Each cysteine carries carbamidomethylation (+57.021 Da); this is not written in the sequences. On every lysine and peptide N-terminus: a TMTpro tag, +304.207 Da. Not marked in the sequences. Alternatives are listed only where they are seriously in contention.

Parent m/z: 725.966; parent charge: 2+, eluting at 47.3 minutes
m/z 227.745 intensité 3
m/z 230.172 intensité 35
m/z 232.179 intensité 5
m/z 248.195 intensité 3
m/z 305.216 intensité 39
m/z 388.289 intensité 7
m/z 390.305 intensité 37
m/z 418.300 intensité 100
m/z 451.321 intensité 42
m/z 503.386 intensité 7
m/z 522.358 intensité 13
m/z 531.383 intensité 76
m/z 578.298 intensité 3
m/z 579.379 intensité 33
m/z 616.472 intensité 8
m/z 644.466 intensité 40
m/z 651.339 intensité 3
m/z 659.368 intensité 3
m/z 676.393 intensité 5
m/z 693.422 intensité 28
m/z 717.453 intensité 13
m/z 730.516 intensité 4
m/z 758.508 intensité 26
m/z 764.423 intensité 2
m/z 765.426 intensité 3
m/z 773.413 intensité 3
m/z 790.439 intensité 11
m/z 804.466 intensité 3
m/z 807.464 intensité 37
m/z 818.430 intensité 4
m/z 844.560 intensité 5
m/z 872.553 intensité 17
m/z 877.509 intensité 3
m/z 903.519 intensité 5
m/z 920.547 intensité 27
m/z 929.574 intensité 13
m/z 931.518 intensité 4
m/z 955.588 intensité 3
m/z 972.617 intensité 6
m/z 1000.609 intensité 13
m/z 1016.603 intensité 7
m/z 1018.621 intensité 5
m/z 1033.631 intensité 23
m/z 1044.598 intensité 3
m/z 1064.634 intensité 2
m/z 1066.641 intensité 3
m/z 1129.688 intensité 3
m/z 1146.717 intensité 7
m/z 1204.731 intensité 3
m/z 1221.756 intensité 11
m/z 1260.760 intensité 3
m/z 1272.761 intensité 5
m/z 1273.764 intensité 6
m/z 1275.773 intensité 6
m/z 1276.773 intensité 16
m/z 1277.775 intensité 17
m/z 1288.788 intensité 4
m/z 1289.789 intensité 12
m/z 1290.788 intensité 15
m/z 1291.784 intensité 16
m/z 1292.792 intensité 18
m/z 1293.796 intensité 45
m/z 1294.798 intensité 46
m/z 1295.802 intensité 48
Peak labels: [(451.32, "y1"), (522.36, "y2"), (579.38, "y3"), (693.42, "y4"), (807.46, "y5"), (920.55, "y6"), (1033.63, "y7"), (418.30, "b1"), (531.38, "b2"), (644.47, "b3"), (758.51, "b4"), (872.55, "b5"), (929.57, "b6"), (1000.61, "b7"), (676.39, "y4-NH3"), (790.44, "y5-NH3"), (903.52, "y6-NH3"), (1016.60, "y7-NH3"), (390.31, "a1"), (503.39, "a2"), (616.47, "a3"), (730.52, "a4"), (844.56, "a5"), (972.62, "a7"), (717.45, "prec-NH3++"), (305.22, "intact tag")]
Best hit: LLLNNGAK 99%
Modifications: only the fixed ones; Chemical formula: C53[13C]14H117N13[15N]4O17; Calculated mass: 1449.9164 Da; Matched intensity: 62%; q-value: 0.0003; Protein: Aldo-keto reductase family 1 member B1 (AKR1B1, P15121); Protein positions: 5-12; Taxon: Homo sapiens; Measured neutral mass: 1449.917 Da; Order taken from the database: none

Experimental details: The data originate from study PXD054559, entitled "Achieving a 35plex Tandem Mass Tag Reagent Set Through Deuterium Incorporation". Organism: Homo sapiens. Experimental condition: material: cells. Digested with trypsin. The fragmentation method was HCD.